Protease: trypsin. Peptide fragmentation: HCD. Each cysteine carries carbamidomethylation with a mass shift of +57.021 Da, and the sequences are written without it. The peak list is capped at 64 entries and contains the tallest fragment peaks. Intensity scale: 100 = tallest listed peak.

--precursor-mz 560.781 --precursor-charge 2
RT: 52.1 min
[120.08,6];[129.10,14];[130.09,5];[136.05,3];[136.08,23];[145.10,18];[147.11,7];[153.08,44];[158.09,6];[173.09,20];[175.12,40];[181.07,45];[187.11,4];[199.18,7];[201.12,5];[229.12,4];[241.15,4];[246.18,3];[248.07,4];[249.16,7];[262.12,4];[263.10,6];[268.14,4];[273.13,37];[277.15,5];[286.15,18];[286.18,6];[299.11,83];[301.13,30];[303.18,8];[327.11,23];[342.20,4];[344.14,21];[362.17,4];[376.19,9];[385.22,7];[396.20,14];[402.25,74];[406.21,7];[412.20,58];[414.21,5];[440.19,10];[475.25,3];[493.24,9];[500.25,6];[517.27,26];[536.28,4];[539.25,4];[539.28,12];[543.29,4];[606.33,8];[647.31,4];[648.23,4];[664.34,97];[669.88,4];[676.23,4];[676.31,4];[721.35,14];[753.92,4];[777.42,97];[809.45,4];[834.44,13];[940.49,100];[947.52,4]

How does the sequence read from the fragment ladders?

With a charge of 2+, the precursor at m/z 560.781 amounts to 1119.547 Da as a neutral molecule.

Beginning at water plus a proton (19.018), read the y ions from the C-terminus:
y1 175.12: +156.10 = R
y2 303.18: +128.06 = Q
y3 402.25: +99.07 = V
y4 517.27: +115.02 = D
y5 664.34: +147.07 = F
y6 777.42: +113.08 = L/I
y7 940.49: +163.07 = Y
MH+ exceeds the last y ion by 180.06, corresponding to H with the terminal +43.01

Stepping through the b ions from the N-terminus, beginning from a proton (1.007):
b1 181.07: +180.06 = H with the terminal +43.01
b2 344.14: +163.07 = Y

Answer: the peptide is [Carbamyl]-HYLFDVQR, with calculated mass 1119.546 Da. These steps cannot tell L from I.

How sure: 0.99
Annotation:
y1 175.12
y2 303.18
y3 402.25
y4 517.27
y5 664.34
y6 777.42
y7 940.49
b1 181.07
b2 344.14
y1-NH3 158.09
y2-NH3 286.15
y3-NH3 385.22
y4-NH3 500.25
y5-NH3 647.31
a1 153.08
int. YL-CO 249.16
int. FD 263.10
int. YL 277.15
int. FDV 362.17
int. LFD 376.19
int. LFDV 475.25
int. YLFD 539.25
imm(F) 120.08
imm(Y) 136.08